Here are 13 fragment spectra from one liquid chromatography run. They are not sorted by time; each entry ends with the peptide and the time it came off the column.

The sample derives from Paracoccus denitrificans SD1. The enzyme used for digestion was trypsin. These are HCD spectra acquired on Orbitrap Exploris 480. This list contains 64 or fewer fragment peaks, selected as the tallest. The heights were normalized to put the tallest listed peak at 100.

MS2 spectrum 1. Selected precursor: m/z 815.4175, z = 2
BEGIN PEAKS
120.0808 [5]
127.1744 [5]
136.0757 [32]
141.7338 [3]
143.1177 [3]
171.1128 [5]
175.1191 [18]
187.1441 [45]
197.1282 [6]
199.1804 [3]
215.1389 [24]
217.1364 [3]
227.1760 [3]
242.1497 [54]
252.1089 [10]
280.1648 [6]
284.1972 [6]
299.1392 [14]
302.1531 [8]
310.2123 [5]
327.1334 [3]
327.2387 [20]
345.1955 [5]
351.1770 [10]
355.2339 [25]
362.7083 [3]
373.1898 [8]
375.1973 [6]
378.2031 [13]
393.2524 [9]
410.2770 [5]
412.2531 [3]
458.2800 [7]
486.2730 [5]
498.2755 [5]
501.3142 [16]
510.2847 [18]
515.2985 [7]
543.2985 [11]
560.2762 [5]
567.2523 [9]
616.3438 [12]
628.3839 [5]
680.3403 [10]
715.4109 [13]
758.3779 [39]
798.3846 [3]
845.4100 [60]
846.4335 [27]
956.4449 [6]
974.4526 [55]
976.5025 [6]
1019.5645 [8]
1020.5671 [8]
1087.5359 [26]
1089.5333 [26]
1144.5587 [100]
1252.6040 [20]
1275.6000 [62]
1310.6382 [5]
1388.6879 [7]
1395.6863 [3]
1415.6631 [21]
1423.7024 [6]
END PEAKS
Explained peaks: internal GL-CO at 143.1177, internal GL at 171.1128, y1 at 175.1191, internal LL-CO at 199.1804, internal LL at 227.1760, b3 at 242.1497, internal GLL at 284.1972, internal LMG at 302.1531, a4 at 327.2387, b4 at 355.2339, y3 at 375.1973, a5 at 458.2800, b5 at 486.2730, a6 at 515.2985, b6 at 543.2985, y5 at 560.2762, y7 at 758.3779, y8 at 845.4100, y9-H2O at 956.4449, y9 at 974.4526, y10 at 1087.5359, y11 at 1144.5587, y12 at 1275.6000, y13 at 1388.6879
Sequences that fit:
  AGLLMGLESPTGQAER 99%
Eluted at 64.8 min

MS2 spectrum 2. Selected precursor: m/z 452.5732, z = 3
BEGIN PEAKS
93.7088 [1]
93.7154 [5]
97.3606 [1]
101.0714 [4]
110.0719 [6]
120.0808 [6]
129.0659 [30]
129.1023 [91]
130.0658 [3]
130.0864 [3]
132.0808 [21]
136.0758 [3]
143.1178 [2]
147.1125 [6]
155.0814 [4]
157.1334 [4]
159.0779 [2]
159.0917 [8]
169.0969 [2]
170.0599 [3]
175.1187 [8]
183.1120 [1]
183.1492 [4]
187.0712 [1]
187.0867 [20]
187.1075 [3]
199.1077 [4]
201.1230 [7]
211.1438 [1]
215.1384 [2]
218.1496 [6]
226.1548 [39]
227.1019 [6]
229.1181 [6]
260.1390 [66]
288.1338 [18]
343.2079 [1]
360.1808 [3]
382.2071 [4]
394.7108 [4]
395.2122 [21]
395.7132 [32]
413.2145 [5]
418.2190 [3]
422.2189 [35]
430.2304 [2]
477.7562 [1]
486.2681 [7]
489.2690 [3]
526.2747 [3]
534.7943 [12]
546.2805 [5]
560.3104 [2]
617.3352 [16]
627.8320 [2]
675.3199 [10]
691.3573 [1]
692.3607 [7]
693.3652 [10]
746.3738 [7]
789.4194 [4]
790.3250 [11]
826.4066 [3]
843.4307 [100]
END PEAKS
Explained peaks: internal GA-CO at 101.0714, internal GA at 129.0659, internal EG-CO at 159.0779, W immonium at 159.0917, y1 at 175.1187, internal EG at 187.0712, internal PE-CO at 199.1077, internal PK at 226.1548, internal PE at 227.1019, a2 at 260.1390, b2 at 288.1338, y8-H2O++ at 413.2145, y8++ at 422.2189, y9-NH3++ at 477.7562, y9++ at 486.2681, y10-NH3++ at 526.2747, y10++ at 534.7943, y5 at 560.3104, y6 at 617.3352, y11++ at 627.8320, y7 at 746.3738, y8-NH3 at 826.4066, y8 at 843.4307
Sequences that fit:
  TWPKPEGATNVR 99%
Eluted at 26.4 min

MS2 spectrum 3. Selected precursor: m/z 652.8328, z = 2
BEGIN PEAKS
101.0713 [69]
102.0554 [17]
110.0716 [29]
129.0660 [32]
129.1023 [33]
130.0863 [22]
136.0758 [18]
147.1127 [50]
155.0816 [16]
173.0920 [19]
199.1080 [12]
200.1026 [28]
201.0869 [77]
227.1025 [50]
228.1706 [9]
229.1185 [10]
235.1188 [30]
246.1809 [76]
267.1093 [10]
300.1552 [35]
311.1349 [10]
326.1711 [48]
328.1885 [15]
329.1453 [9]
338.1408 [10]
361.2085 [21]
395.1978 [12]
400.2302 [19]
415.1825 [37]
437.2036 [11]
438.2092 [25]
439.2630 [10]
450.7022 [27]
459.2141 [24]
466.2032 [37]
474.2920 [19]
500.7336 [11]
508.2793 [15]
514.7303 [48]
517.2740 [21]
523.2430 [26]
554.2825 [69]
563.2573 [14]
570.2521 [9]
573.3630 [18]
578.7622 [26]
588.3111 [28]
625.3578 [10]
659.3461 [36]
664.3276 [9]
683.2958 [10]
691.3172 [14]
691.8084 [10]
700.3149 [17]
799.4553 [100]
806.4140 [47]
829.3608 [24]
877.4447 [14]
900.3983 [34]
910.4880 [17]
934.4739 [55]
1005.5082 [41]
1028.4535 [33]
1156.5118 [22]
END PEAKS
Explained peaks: E immonium at 102.0554, a2 at 173.0920, internal AGA at 200.1026, b2 at 201.0869, b3 at 300.1552, y8-NH3++ at 395.1978, y5 at 517.2740, y6 at 588.3111, y7 at 659.3461, y8 at 806.4140, y9 at 877.4447, y10 at 934.4739, y11 at 1005.5082
Sequences that fit:
  AEVAGAFAASSPAR 99%
Eluted at 32.6 min

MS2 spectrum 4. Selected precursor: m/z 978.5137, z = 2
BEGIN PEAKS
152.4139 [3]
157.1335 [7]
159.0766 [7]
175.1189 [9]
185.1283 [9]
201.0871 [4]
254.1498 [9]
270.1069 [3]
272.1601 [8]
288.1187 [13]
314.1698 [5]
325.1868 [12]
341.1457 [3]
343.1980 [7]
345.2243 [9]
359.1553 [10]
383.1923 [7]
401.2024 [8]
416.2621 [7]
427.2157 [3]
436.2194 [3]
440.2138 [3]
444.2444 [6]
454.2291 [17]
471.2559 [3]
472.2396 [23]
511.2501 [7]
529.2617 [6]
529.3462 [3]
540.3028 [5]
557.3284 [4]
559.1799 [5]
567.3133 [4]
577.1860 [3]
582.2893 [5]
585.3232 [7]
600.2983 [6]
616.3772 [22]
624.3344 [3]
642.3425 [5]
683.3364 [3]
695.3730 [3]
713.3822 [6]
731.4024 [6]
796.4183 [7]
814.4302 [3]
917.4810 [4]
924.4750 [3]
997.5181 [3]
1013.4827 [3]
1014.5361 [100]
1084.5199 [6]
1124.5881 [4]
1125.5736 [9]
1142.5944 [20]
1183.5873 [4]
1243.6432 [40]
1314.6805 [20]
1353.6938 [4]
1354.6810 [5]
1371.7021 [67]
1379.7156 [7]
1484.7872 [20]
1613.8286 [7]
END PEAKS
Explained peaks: a2 at 157.1335, internal SA at 159.0766, y1 at 175.1189, b2 at 185.1283, internal AE at 201.0871, b3-H2O at 254.1498, internal SAE-H2O at 270.1069, b3 at 272.1601, internal SAE at 288.1187, internal AEL at 314.1698, b4-H2O at 325.1868, b4 at 343.1980, y3 at 345.2243, internal LSAE at 401.2024, y4 at 416.2621, a5 at 444.2444, b5-H2O at 454.2291, b5 at 472.2396, y5 at 529.3462, a6 at 557.3284, b6-H2O at 567.3133, b6 at 585.3232, y6 at 616.3772, b7-H2O at 624.3344, b7 at 642.3425, b8-H2O at 695.3730, b8 at 713.3822, y7 at 731.4024, b9-H2O at 796.4183, b9 at 814.4302, y8 at 917.4810, b10-H2O at 924.4750, y9-NH3 at 997.5181, y9 at 1014.5361, y10-H2O at 1124.5881, y10-NH3 at 1125.5736, y10 at 1142.5944, y11 at 1243.6432, y12 at 1314.6805, y13-H2O at 1353.6938, y13-NH3 at 1354.6810, y13 at 1371.7021, y14 at 1484.7872, y15 at 1613.8286
Sequences that fit:
  ALSAELGATQPWDSLAGLR 99%
Eluted at 89.3 min

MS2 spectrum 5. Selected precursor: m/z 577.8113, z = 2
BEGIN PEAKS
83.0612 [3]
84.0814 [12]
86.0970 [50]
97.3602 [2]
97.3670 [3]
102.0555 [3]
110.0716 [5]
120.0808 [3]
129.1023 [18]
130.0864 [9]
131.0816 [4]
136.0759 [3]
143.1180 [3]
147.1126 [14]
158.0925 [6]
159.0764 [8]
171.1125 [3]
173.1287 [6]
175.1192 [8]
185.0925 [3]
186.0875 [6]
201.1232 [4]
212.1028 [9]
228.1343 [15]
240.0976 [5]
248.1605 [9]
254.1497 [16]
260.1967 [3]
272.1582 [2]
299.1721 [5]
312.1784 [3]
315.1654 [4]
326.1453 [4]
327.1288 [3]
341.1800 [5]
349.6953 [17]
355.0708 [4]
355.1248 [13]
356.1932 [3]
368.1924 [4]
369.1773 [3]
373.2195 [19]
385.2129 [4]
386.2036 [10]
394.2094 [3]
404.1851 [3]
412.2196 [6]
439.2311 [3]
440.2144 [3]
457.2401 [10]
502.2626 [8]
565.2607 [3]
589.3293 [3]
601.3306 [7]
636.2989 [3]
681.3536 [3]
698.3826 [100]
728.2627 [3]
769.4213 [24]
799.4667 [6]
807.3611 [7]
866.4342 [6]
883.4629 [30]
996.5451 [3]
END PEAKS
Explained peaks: L/I immonium at 86.0970, E immonium at 102.0555, a2 at 131.0816, y1-NH3 at 158.0925, b2 at 159.0764, internal SL-CO at 173.1287, y1 at 175.1192, internal NA at 186.0875, internal SL at 201.1232, internal LN at 228.1343, b3-H2O at 254.1497, b3 at 272.1582, internal LNA at 299.1721, internal SLN at 315.1654, y6-NH3++ at 341.1800, y6++ at 349.6953, y3-NH3 at 356.1932, b4-H2O at 368.1924, b4-NH3 at 369.1773, y3 at 373.2195, y7++ at 385.2129, b4 at 386.2036, b5-H2O at 439.2311, b5-NH3 at 440.2144, b5 at 457.2401, y4 at 502.2626, y5 at 601.3306, y6-NH3 at 681.3536, y6 at 698.3826, y7 at 769.4213, y8-NH3 at 866.4342, y8 at 883.4629, y9 at 996.5451
Sequences that fit:
  ASLNAPVEPTR 99%
Eluted at 27.0 min

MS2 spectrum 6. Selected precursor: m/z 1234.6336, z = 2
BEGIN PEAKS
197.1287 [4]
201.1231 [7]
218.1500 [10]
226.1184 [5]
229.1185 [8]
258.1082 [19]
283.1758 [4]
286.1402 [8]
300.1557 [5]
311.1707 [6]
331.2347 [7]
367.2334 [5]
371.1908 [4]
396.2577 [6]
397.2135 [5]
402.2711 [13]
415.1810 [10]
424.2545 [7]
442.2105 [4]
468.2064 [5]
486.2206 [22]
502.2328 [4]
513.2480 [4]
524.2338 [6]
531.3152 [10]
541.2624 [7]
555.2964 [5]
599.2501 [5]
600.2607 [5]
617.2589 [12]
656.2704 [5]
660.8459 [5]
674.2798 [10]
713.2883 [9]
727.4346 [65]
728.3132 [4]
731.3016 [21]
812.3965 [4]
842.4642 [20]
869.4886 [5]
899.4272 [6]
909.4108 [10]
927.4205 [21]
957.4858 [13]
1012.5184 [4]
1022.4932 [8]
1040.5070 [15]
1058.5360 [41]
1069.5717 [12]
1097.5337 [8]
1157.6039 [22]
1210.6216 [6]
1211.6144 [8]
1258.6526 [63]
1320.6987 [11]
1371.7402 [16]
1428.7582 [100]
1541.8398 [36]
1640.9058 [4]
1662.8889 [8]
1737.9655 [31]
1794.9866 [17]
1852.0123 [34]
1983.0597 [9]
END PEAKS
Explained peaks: internal PV at 197.1287, a2 at 201.1231, y2 at 218.1500, b2 at 229.1185, internal GEA at 258.1082, b3 at 286.1402, internal LGE at 300.1557, internal GGPV at 311.1707, y3 at 331.2347, internal GPVL at 367.2334, internal LGEA at 371.1908, y4 at 402.2711, b4 at 415.1810, b5-H2O at 468.2064, b5 at 486.2206, y5 at 531.3152, b6-H2O at 599.2501, b6 at 617.2589, b7-H2O at 656.2704, b7 at 674.2798, b8-H2O at 713.2883, y7 at 727.4346, b8 at 731.3016, y8 at 842.4642, y17++ at 869.4886, a10 at 899.4272, b10-H2O at 909.4108, b10 at 927.4205, y9 at 957.4858, a11 at 1012.5184, b11-H2O at 1022.4932, b11 at 1040.5070, y10 at 1058.5360, b12 at 1097.5337, y11 at 1157.6039, b13 at 1210.6216, b13 M+1 at 1211.6144, y12 at 1258.6526, y13 at 1371.7402, y14 at 1428.7582, y15 at 1541.8398, y16 at 1640.9058, y17 at 1737.9655, y18 at 1794.9866, y19 at 1852.0123, y20 at 1983.0597
Sequences that fit:
  DLGEAMGGPVLGITVTDDPVEAIAK 99%
Eluted at 98.3 min

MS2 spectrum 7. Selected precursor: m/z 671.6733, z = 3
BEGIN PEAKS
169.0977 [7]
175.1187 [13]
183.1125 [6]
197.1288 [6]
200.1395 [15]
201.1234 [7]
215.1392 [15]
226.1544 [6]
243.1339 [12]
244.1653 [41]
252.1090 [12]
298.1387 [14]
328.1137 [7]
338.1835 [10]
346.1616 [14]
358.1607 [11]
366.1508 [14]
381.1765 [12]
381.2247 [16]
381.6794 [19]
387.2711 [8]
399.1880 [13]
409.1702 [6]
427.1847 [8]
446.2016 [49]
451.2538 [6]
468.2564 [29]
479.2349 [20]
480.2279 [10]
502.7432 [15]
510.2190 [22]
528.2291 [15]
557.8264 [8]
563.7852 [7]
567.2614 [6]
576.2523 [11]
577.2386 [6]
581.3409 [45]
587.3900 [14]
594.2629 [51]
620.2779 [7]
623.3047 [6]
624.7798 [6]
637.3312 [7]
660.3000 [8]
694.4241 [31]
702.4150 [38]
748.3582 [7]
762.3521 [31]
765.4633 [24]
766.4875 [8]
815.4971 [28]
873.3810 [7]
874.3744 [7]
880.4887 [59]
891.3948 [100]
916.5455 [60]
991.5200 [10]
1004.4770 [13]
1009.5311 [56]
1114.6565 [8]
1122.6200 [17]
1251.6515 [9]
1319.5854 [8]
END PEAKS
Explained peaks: internal PA at 169.0977, internal LS-H2O at 183.1125, internal LS at 201.1234, internal EI-CO at 215.1392, y2-H2O at 226.1544, internal EI at 243.1339, y2 at 244.1653, b3 at 252.1090, internal PAE at 298.1387, internal LSH at 338.1835, b7++ at 346.1616, internal IED at 358.1607, b4 at 366.1508, y3 at 381.2247, b8++ at 381.6794, b9++ at 446.2016, y4 at 468.2564, b5 at 479.2349, b10++ at 502.7432, b11++ at 567.2614, b6-H2O at 576.2523, b6-NH3 at 577.2386, y5 at 581.3409, b6 at 594.2629, b12++ at 624.7798, b13++ at 660.3000, y6 at 694.4241, b8 at 762.3521, y7 at 765.4633, b9-H2O at 873.3810, b9-NH3 at 874.3744, y8 at 880.4887, b9 at 891.3948, y9-H2O at 991.5200, b10 at 1004.4770, y9 at 1009.5311, y10 at 1122.6200, y11 at 1251.6515, b13 at 1319.5854
Sequences that fit:
  GGHNIDPAEIEDALLSHPK 99%
Eluted at 73.3 min

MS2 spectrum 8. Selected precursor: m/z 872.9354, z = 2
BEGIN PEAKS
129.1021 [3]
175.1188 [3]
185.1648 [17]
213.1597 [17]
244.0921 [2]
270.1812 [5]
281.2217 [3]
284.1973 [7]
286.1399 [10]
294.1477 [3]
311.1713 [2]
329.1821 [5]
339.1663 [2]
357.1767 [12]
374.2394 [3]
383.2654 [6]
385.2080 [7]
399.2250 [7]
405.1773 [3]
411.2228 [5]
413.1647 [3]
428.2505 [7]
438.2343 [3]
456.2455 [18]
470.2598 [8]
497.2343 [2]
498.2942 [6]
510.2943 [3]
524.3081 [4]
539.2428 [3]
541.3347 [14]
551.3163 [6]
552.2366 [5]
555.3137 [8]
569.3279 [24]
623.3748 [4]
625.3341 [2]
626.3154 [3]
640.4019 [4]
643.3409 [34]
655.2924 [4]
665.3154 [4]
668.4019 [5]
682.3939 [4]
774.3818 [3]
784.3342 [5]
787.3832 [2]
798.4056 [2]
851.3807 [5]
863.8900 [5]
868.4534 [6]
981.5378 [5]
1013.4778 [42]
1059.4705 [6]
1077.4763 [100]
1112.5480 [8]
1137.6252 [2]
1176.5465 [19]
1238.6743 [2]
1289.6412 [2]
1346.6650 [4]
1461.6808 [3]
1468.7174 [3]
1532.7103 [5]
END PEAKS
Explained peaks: y1-H2O at 129.1021, a2 at 185.1648, b2 at 213.1597, internal ADG at 244.0921, internal GLV at 270.1812, b3 at 284.1973, internal VAD at 286.1399, y2 at 294.1477, internal ADGL at 357.1767, internal DGLV at 385.2080, b4 at 399.2250, y3-H2O at 405.1773, internal PEGE at 413.1647, a5 at 428.2505, b5-H2O at 438.2343, b5 at 456.2455, y9++ at 539.2428, a6 at 541.3347, b6-H2O at 551.3163, y4 at 552.2366, b6 at 569.3279, a7 at 640.4019, internal PEGEIE at 655.2924, y5 at 665.3154, b7 at 668.4019, y7-CH4SO at 787.3832, y7 at 851.3807, y9-CH4SO at 1013.4778, y9-H2O at 1059.4705, y9 at 1077.4763, y10-CH4SO at 1112.5480, y10 at 1176.5465, y11 at 1289.6412, y12 at 1346.6650, y13 at 1461.6808, y14-CH4SO at 1468.7174, y14 at 1532.7103
Sequences that fit:
  LVADGLVPEGEIEEM[Oxidation]K 99%
Likely also present: VFSSSTGVIGEPLPAER [z=2] - y1 at 175.1188, y6 at 682.3939, y8 at 868.4534, y9 at 981.5378, y11 at 1137.6252, y12 at 1238.6743
Eluted at 57.3 min

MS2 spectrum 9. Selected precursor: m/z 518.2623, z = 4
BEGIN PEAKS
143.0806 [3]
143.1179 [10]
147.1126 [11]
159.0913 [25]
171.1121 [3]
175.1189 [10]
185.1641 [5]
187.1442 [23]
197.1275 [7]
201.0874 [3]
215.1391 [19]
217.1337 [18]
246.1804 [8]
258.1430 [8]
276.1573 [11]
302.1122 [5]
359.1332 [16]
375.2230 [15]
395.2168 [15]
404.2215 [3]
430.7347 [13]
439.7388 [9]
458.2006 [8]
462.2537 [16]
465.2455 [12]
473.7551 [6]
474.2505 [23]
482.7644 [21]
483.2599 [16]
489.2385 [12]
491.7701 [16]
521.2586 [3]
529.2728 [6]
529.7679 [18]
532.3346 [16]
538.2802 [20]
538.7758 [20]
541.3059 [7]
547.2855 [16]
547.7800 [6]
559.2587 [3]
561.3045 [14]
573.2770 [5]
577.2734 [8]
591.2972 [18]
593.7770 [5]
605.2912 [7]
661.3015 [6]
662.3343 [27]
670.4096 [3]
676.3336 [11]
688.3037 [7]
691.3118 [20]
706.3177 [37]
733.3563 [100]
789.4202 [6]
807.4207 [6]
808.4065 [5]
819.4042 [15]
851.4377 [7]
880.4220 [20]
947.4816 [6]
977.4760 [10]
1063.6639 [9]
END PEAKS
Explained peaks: internal AA at 143.0806, y1 at 147.1126, W immonium at 159.0913, a2 at 215.1391, y2-H2O at 258.1430, y2 at 276.1573, internal DW at 302.1122, internal GDW at 359.1332, y3 at 375.2230, b7-H2O++ at 395.2168, b7++ at 404.2215, b8-H2O++ at 430.7347, b8++ at 439.7388, internal GDWV at 458.2006, b9-H2O++ at 474.2505, b9++ at 483.2599, y8++ at 489.2385, b10-H2O++ at 538.2802, b10-NH3++ at 538.7758, b10++ at 547.2855, y4 at 561.3045, y5 at 676.3336, y6 at 733.3563, b7-H2O at 789.4202, b7 at 807.4207, y7 at 880.4220, b9-H2O at 947.4816, y8 at 977.4760
Sequences that fit:
  EIKDHLAASQPFGDWVEK 99%
Likely also present: KFWDEIAAESEVK [z=3] - y2 at 246.1804, b3 at 462.2537, b4 at 577.2734, y5 at 591.2972, y6 at 662.3343, b5 at 706.3177, b6 at 819.4042
Eluted at 59.9 min

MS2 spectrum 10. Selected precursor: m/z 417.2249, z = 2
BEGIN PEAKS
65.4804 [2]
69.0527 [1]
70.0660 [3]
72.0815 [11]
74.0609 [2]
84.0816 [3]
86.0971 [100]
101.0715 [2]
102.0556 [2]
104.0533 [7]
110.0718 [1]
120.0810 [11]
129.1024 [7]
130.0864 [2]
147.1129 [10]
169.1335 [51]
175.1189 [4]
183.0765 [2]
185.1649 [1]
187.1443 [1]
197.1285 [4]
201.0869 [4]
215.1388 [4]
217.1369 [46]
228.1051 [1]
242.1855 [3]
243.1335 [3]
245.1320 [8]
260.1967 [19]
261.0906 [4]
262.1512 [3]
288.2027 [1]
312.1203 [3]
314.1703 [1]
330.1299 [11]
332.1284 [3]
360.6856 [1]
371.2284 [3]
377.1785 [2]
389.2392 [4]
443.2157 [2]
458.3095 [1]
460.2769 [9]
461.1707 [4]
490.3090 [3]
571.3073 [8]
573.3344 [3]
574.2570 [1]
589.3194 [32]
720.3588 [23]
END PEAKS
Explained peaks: K-NH3 immonium at 84.0816, L/I immonium at 86.0971, E immonium at 102.0556, M immonium at 104.0533, y1-H2O at 129.1024, y1-NH3 at 130.0864, y1 at 147.1129, internal EA-H2O at 183.0765, internal EA at 201.0869, internal EL-CO at 215.1388, a2 at 217.1369, y2-H2O at 242.1855, internal EL at 243.1335, b2 at 245.1320, y2 at 260.1967, internal ME at 261.0906, internal EAE-H2O at 312.1203, internal AEL at 314.1703, internal EAE at 330.1299, internal MEA at 332.1284, y6++ at 360.6856, y3-H2O at 371.2284, y3 at 389.2392, internal EAEL at 443.2157, y4 at 460.2769, internal MEAE at 461.1707, y5-H2O at 571.3073, b5 at 574.2570, y5 at 589.3194, y6 at 720.3588
Sequences that fit:
  LMEAELK 99%
Eluted at 28.4 min

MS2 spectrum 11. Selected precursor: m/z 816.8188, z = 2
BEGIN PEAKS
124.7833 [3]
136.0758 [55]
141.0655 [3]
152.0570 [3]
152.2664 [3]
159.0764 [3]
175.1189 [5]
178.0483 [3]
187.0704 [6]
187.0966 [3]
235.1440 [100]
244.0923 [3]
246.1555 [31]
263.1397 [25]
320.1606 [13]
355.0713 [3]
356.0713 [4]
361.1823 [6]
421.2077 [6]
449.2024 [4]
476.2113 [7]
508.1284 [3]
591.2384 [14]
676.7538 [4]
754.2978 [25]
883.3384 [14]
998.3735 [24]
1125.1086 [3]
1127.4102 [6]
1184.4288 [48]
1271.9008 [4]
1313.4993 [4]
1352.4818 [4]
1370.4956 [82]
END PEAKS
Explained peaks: Y immonium at 136.0758, internal GE-CO at 159.0764, y1 at 175.1189, internal GE at 187.0704, a2 at 235.1440, internal GEG at 244.0923, y2 at 246.1555, b2 at 263.1397, b3 at 320.1606, y3 at 361.1823, a4 at 421.2077, b4 at 449.2024, y4 at 476.2113, y5 at 591.2384, y12-H2O++ at 676.7538, y6 at 754.2978, y7 at 883.3384, y8 at 998.3735, y9 at 1127.4102, y10 at 1184.4288, y12-H2O at 1352.4818, y12 at 1370.4956
Sequences that fit:
  YVGEGEDEYDDDAR 99%
Eluted at 21.5 min

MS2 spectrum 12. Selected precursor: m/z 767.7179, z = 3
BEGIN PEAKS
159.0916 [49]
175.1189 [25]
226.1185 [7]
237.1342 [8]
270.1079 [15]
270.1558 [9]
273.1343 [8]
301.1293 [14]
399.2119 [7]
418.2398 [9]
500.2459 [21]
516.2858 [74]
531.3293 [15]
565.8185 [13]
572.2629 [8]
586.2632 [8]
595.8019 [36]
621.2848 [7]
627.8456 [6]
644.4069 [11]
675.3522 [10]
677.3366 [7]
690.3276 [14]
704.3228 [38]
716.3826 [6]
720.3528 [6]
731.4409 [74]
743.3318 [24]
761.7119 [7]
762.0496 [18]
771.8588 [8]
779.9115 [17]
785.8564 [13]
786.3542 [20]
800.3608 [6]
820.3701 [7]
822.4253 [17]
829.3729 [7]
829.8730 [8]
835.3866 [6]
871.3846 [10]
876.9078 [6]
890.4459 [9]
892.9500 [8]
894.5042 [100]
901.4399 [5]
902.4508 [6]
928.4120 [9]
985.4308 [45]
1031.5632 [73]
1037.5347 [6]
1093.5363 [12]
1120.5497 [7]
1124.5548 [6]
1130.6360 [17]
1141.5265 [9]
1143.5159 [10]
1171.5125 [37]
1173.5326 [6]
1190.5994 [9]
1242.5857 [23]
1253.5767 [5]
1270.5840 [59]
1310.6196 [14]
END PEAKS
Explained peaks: W immonium at 159.0916, y1 at 175.1189, internal VH at 237.1342, internal HY-CO at 273.1343, internal HY at 301.1293, y4 at 418.2398, b4 at 500.2459, y9++ at 516.2858, y5 at 531.3293, y10++ at 565.8185, b11++ at 586.2632, y6 at 644.4069, b13++ at 704.3228, y7 at 731.4409, b6 at 743.3318, precursor-H2O+++ at 761.7119, precursor-NH3+++ at 762.0496, y15++ at 779.9115, b14++ at 785.8564, b14++ M+1 at 786.3542, b7 at 800.3608, b15-H2O++ at 820.3701, b15++ at 829.3729, b15++ M+1 at 829.8730, b8 at 871.3846, b16-H2O++ at 876.9078, y17-NH3++ at 892.9500, y8 at 894.5042, b9 at 928.4120, b10 at 985.4308, y9 at 1031.5632, y10 at 1130.6360, a11 at 1143.5159, b11 at 1171.5125, a12 at 1242.5857, b12 at 1270.5840
Sequences that fit:
  RVEDQDGAGGWVHYSLLSGVR 99%
Eluted at 67.7 min

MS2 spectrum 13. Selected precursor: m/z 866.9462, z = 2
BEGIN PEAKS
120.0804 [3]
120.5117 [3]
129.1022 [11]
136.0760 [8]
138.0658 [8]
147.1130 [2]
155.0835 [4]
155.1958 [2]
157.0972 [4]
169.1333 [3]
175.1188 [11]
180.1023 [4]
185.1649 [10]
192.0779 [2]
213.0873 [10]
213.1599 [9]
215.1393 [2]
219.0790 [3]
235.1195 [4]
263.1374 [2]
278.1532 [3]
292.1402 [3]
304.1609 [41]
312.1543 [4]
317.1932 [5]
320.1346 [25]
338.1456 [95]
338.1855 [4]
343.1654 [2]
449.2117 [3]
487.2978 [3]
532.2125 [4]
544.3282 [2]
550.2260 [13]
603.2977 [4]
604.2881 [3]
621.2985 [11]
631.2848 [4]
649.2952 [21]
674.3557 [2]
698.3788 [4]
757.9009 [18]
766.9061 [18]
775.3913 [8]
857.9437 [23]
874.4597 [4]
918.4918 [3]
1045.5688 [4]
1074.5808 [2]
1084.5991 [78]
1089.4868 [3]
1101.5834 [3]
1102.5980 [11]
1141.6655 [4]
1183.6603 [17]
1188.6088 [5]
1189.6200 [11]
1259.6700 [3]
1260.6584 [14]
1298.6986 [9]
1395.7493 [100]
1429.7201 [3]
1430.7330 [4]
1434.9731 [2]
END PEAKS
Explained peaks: y1 at 175.1188, internal IV-CO at 185.1649, internal PD at 213.0873, internal IV at 213.1599, internal HP at 235.1195, y2 at 304.1609, internal PDV at 312.1543, b3-H2O at 320.1346, b3 at 338.1456, internal HPDV at 449.2117, b5-H2O at 532.2125, b5 at 550.2260, a6 at 621.2985, b6-H2O at 631.2848, b6 at 649.2952, y6 at 674.3557, y13++ at 698.3788, y14-H2O++ at 757.9009, y14++ at 766.9061, y7 at 775.3913, precursor-H2O++ at 857.9437, y8 at 874.4597, y10 at 1084.5991, y11 at 1183.6603, y12 at 1298.6986, y13 at 1395.7493, b14 at 1429.7201, b14 M+1 at 1430.7330
Sequences that fit:
  EAHPDVPIVTAALDER 99%
Eluted at 64.8 min